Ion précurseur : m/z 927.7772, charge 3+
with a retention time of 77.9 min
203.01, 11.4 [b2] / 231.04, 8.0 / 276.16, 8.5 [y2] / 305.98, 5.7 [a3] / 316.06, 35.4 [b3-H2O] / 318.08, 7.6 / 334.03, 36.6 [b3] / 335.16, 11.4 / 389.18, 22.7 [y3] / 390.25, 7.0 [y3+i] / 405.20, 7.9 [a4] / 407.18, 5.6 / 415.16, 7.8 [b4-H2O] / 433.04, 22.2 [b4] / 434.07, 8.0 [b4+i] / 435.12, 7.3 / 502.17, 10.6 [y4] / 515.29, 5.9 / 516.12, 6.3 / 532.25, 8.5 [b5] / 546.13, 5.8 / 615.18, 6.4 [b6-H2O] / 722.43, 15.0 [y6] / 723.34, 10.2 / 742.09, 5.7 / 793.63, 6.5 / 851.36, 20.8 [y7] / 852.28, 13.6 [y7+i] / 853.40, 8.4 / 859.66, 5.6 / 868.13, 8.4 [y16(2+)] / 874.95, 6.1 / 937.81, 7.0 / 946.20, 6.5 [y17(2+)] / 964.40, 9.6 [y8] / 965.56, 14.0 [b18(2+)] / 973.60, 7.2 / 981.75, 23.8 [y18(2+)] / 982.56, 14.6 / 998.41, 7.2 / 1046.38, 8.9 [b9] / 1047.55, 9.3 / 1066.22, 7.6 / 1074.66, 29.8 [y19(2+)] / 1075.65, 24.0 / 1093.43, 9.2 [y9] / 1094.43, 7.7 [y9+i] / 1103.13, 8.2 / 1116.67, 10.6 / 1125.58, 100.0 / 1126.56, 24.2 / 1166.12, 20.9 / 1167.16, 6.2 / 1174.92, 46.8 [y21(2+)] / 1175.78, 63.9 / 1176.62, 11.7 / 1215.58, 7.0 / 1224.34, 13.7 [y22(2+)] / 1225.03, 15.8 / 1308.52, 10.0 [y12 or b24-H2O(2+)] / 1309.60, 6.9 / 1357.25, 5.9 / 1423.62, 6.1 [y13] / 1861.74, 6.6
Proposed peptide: DSMVVTWARPVDDGGTEIEGYILEK with an M+1 precursor (45%)

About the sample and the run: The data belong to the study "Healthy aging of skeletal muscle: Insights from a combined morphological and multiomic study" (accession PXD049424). The sample comes from Homo sapiens. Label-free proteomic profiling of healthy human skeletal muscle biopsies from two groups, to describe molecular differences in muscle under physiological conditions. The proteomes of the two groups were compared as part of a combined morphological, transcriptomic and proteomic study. The protein sample was treated with trypsin for digestion. Instrument: Orbitrap Fusion Lumos; fragmentation: HCD. MS2 resolution: low (0.5 m/z tolerance).